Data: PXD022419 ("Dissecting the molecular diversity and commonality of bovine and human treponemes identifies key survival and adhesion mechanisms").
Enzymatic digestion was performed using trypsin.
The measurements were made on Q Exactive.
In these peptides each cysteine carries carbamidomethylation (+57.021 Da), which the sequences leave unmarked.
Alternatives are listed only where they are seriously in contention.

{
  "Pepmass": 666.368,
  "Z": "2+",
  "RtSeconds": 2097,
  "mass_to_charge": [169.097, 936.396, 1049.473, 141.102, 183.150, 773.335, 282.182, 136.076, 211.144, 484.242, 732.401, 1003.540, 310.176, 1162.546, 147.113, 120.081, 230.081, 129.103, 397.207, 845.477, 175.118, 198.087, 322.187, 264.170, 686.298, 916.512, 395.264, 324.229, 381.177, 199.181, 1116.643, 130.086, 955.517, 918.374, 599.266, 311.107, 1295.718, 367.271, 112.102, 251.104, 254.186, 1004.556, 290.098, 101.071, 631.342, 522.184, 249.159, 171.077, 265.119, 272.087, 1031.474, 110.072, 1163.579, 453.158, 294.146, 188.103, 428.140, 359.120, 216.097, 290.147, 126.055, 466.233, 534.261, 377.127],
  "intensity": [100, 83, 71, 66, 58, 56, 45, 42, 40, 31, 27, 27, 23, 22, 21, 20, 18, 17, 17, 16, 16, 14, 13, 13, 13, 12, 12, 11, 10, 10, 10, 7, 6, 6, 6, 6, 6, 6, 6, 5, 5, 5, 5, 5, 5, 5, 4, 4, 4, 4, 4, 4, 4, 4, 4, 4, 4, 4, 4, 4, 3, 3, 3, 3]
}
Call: QSISAITQTVQR
Confidence: high, 90%
Modified residues: none
Theoretical neutral mass: 1330.7205 Da
Explained intensity: 13%
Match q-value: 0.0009
Measured neutral mass: 1330.721 Da
Residues the ladder does not order: Q1-S2, Q8-Q11
Fragment ions: 732.401 y6, 1003.540 y9, 845.477 y7, 175.118 y1, 198.087 b2-H2O, 916.512 y8, 1116.643 y10, 101.071 a1, 631.342 y5, 188.103 a2, 216.097 b2
Probable co-eluting peptide: APILYSSDSSYK (2+), giving 147.113 y1, 169.097 b2, 282.182 b3, 310.176 y2, 395.264 b4, 397.207 y3, 599.266 y5, 686.298 y6, 1049.473 y9